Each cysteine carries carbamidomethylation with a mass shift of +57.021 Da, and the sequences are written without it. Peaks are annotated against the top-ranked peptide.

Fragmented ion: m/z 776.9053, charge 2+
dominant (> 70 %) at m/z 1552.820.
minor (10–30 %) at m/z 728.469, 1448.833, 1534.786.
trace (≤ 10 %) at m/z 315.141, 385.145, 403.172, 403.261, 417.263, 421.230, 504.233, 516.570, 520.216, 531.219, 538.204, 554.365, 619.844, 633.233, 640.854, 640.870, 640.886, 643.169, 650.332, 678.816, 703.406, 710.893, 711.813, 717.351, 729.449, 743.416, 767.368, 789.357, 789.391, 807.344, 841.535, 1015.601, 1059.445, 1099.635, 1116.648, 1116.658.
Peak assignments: 417.263 [y3] | 841.535 [y7] | 1015.601 [y9] | 1116.648 [y10] | 1552.820 [parent]
Peptide: DGTYTSSLPTINKR
P(correct): 90%
Runners-up: none
Modifications: none
Formula: C66H109N19O24
Theoretical neutral mass: 1551.7893 Da
Error: +4.4 ppm
Share of listed intensity explained: 42%
Bond coverage: 4 of 13
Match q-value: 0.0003
Residues the ladder does not order: D1-Y4, L8-I11, N12-R14

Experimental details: Sample: Arabidopsis thaliana. Digestion protease: trypsin. The measurements used timsTOF Pro as the mass spectrometer and CID for fragmentation.